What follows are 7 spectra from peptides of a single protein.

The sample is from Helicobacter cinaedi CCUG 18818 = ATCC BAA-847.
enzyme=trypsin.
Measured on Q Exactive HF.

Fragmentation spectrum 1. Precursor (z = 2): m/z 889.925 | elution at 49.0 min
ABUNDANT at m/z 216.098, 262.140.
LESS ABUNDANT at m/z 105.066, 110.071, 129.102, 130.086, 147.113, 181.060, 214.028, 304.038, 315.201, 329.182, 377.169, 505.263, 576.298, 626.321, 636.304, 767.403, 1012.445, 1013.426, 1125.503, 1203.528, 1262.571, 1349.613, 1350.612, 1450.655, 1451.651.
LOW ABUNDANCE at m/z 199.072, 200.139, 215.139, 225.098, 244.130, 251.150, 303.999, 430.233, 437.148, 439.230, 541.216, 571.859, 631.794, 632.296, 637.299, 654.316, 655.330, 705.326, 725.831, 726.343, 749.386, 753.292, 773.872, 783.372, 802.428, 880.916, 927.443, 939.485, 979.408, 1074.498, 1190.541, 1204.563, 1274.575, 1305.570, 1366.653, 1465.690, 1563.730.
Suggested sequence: SQITSHIC(+57.02)FEAKDDK
ID confidence: 0.99
Fragment assignments: 216.10 is b2; 262.14 is y2; 129.10 is y1-H2O; 1012.45 is y8; 1125.50 is y9; 377.17 is y3; 147.11 is y1; 767.40 is b7; 576.30 is y5; 1350.61 is y11 iso1; 1203.53 is b10; 1262.57 is y10; 626.32 is a6; 636.30 is b6-H2O; 1349.61 is y11; 505.26 is y4; 1451.65 is y12 iso1; 329.18 is b3; 1450.66 is y12; 110.07 is imm H; 130.09 is y1-NH3; 251.15 is int. HI; 439.23 is int. ITSH; 225.10 is int. SH; 654.32 is b6; 880.92 is prec-H2O++; 632.30 is y10++ iso1; 1074.50 is b9; 725.83 is y12++; 927.44 is b8; 631.79 is y10++; 437.15 is int. C(+57.02)FE; 1274.58 is b11; 1563.73 is y13; 749.39 is b7-H2O; 430.23 is b4; 773.87 is y13-NH3++; 244.13 is y2-H2O; 637.30 is b6-NH3; 200.14 is int. AK; 199.07 is b2-NH3; 215.14 is int. IT

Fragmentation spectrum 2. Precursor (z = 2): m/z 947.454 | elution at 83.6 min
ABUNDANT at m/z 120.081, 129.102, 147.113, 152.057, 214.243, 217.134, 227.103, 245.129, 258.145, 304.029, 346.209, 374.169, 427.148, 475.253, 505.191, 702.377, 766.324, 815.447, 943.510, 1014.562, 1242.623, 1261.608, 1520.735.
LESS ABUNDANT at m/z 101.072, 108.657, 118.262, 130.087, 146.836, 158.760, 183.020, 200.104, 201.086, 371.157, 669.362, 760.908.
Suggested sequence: FPEYDNNAQINIEAQK
ID confidence: 0.99
Fragment assignments: 702.38 is y6; 346.21 is y3; 475.25 is y4; 129.10 is y1-H2O; 217.13 is a2; 227.10 is int. PE; 258.15 is y2-NH3; 120.08 is imm F; 815.45 is y7; 1014.56 is y9; 245.13 is b2; 1242.62 is y11; 147.11 is y1; 374.17 is b3; 943.51 is y8; 1520.74 is y13; 505.19 is int. PEYD; 201.09 is int. EA; 200.10 is int. AQ; 101.07 is imm Q; 130.09 is y1-NH3

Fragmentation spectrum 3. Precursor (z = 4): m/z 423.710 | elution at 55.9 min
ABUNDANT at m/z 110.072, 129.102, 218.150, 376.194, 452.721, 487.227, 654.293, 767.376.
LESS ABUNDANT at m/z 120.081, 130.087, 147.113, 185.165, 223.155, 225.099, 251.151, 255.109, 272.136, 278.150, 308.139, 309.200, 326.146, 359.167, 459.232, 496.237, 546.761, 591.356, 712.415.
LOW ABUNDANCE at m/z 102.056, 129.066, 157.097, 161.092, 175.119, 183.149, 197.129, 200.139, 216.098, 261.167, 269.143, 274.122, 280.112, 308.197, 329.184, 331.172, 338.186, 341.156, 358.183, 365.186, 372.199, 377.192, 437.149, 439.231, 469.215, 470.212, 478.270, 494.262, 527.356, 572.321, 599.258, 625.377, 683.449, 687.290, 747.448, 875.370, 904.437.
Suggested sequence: DRSQITSHIC(+57.02)FEAK
ID confidence: 0.99
Fragment assignments: 487.23 is b4; 110.07 is imm H; 218.15 is y2; 129.10 is y1-H2O; 767.38 is y6; 452.72 is y7++; 654.29 is y5; 459.23 is a4; 147.11 is y1; 255.11 is b2-NH3; 359.17 is b3; 272.14 is b2; 326.15 is int. TSH; 130.09 is y1-NH3; 225.10 is int. SH; 546.76 is y9++; 120.08 is imm F; 496.24 is y8++; 223.16 is int. HI-CO; 251.15 is int. HI; 437.15 is int. C(+57.02)FE; 469.22 is b4-H2O; 331.17 is a3; 329.18 is y3-H2O; 494.26 is y4; 439.23 is int. ITSH; 341.16 is b3-H2O; 904.44 is y7; 274.12 is int. IC(+57.02); 372.20 is int. RSQ; 200.14 is y2-H2O; 102.06 is imm E; 216.10 is int. SQ

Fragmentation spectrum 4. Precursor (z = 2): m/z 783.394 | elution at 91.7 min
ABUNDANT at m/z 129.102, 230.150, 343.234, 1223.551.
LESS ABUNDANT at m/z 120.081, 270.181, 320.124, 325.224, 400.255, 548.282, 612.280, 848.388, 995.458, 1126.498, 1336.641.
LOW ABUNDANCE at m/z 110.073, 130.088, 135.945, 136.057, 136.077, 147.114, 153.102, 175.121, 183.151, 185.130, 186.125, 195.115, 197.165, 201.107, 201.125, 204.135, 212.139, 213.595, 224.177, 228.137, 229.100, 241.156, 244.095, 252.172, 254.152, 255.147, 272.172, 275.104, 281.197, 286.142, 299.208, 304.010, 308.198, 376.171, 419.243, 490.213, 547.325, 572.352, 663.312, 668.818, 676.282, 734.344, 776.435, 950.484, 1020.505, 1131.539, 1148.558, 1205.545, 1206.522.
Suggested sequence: TKLPMFNADEFPR
ID confidence: 0.99
Fragment assignments: 1223.55 is y10; 343.23 is b3; 230.15 is b2; 995.46 is y8; 120.08 is imm F; 548.28 is y4; 325.22 is b3-H2O; 1336.64 is y11; 1126.50 is y9; 848.39 is y7; 612.28 is y10++; 201.11 is int. PM-CO; 419.24 is y3; 229.10 is int. PM; 734.34 is y6; 663.31 is y5; 272.17 is y2; 212.14 is b2-H2O; 668.82 is y11++; 175.12 is y1; 376.17 is int. PMF; 1206.52 is y10-NH3; 255.15 is y2-NH3; 1205.55 is y10-H2O; 490.21 is int. PMFN

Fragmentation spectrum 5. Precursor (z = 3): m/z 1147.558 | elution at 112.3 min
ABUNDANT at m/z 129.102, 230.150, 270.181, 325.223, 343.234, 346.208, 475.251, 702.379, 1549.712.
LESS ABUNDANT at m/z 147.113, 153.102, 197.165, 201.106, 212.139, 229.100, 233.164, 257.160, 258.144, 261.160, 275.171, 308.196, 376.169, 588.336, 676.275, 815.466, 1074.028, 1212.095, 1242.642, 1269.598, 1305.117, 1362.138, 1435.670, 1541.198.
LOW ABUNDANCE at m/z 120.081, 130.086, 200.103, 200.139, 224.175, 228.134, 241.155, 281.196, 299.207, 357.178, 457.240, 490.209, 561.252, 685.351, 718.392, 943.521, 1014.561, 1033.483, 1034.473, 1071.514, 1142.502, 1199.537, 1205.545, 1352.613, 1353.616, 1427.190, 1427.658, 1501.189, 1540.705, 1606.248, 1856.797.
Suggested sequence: TKLPMFNADEFPRFPEYDNNAQINIEAQK
ID confidence: 0.99
Fragment assignments: 343.23 is b3; 230.15 is b2; 129.10 is y1-H2O; 325.22 is b3-H2O; 1549.71 is y26++; 475.25 is y4; 346.21 is y3; 702.38 is y6; 229.10 is int. PM; 201.11 is int. PM-CO; 1435.67 is y24++; 258.14 is y2-NH3; 815.47 is y7; 212.14 is b2-H2O; 1541.20 is y26-NH3++; 588.34 is y5; 147.11 is y1; 676.28 is int. PMFNAD; 1242.64 is y11; 1074.03 is y18++; 275.17 is y2; 1212.10 is y20++; 1362.14 is y23++; 1269.60 is y21++; 1305.12 is y22++; 376.17 is int. PMF; 257.16 is y2-H2O; 1033.48 is y26+++; 228.13 is int. IN; 490.21 is int. PMFN; 120.08 is imm F; 943.52 is y8; 457.24 is y4-H2O; 200.10 is int. AQ; 1501.19 is y25++; 1353.62 is y23-NH3++; 561.25 is int. PMFNA; 130.09 is y1-NH3; 1014.56 is y9; 1606.25 is y27++; 685.35 is y6-NH3; 357.18 is int. NIE; 200.14 is int. IN-CO; 1205.55 is b20-NH3++; 1540.71 is y26-H2O++; 718.39 is b6

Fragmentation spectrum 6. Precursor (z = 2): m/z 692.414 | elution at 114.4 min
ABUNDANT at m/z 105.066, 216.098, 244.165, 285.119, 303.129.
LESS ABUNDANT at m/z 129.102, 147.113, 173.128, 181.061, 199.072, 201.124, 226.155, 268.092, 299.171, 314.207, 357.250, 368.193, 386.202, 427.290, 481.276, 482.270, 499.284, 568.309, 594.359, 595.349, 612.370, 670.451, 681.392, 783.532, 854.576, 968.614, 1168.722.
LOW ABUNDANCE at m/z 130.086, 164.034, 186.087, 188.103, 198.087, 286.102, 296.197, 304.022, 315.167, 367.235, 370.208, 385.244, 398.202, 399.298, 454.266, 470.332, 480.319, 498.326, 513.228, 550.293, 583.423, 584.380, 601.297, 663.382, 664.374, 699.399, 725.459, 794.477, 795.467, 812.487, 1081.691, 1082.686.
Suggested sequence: SQSINALSLIIPK
ID confidence: 0.99
Fragment assignments: 244.17 is y2; 216.10 is b2; 285.12 is b3-H2O; 303.13 is b3; 357.25 is y3; 968.61 is y9; 147.11 is y1; 670.45 is y6; 199.07 is b2-NH3; 427.29 is int. LSLI; 314.21 is int. LSL; 173.13 is int. SI-CO; 129.10 is y1-H2O; 386.20 is int. SINA; 226.16 is y2-H2O; 1168.72 is y11; 854.58 is y8; 783.53 is y7; 299.17 is int. INA; 201.12 is int. SI; 398.20 is b4-H2O; 470.33 is y4; 296.20 is int. LSL-H2O; 286.10 is b3-NH3; 315.17 is int. SIN; 198.09 is b2-H2O; 385.24 is int. ALSL; 583.42 is y5; 188.10 is a2; 1082.69 is y10 iso1; 186.09 is int. NA; 130.09 is y1-NH3; 601.30 is b6; 1081.69 is y10; 513.23 is b5-NH3

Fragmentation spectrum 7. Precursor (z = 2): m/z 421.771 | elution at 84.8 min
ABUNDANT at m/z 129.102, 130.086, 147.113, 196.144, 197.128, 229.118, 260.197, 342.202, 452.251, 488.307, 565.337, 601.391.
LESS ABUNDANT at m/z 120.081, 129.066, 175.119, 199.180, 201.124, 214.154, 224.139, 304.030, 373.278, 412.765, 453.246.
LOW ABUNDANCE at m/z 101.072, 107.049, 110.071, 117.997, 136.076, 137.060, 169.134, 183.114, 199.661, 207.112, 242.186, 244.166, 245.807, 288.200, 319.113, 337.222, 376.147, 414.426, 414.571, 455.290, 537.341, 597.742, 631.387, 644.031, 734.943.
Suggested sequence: QILDIIK
ID confidence: 0.99
Fragment assignments: 452.25 is b4-H2O; 147.11 is y1; 601.39 is y5; 129.10 is y1-H2O; 488.31 is y4; 565.34 is b5-H2O; 260.20 is y2; 130.09 is y1-NH3; 342.20 is int. ILD; 229.12 is int. LD; 214.15 is a2; 373.28 is y3; 224.14 is b2-H2O; 412.77 is prec-H2O++; 201.12 is int. LD-CO; 455.29 is int. ILDI; 242.19 is y2-H2O; 337.22 is b3-H2O; 101.07 is a1

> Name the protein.
Beta sliding clamp (dnaN, A0AAI8QI88).

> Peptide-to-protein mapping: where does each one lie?
DRSQITSHICFEAK (25-38), SQITSHICFEAKDDK (27-41), QILDIIK (73-79), TKLPMFNADEFPR (104-116), TKLPMFNADEFPRFPEYDNNAQINIEAQK (104-132), FPEYDNNAQINIEAQK (117-132), SQSINALSLIIPK (182-194).

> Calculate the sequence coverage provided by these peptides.
Together they cover 66 out of 353 residues (19%).